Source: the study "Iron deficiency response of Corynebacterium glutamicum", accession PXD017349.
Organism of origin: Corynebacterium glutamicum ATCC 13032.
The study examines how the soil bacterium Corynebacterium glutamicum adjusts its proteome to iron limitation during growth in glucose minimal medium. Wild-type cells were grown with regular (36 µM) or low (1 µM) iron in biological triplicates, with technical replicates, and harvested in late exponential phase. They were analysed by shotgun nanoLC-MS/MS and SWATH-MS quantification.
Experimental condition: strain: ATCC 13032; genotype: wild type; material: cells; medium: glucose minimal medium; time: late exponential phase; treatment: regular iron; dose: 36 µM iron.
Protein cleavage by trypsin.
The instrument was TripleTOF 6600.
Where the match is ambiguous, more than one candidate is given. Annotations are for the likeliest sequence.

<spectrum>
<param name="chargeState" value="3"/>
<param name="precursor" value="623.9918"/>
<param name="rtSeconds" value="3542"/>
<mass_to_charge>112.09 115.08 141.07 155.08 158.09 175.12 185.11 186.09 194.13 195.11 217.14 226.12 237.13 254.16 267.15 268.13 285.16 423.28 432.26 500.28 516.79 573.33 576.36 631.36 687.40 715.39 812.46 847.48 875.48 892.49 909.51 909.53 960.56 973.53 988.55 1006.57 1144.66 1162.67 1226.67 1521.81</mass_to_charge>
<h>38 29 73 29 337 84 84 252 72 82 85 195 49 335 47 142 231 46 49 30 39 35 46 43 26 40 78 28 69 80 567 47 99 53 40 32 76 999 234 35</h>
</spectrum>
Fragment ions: immonium R-17 = 112.09, a2 = 158.09, y1 = 175.12, b2 = 186.09, b3-18 = 267.15, b3-17 = 268.13, b3 = 285.16, y4 = 432.26, y9 = 973.53, y11-64 = 1162.67, y11 = 1226.67
Shortlist:
#1 NAVPFDPRPPM[Oxidation]VTSGLR (confidence 90%)
Modified residues: oxidation on M11 | Precursor mass error: -1.7 ppm | Backbone bonds with an ion: 6 of 16 | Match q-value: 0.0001 | Organism: Corynebacterium glutamicum | Precursor neutral mass: 1868.954 Da | Order not fixed by the main ion series: N1-A2, P4-D6, P7-R8, P9-T13, S14-L16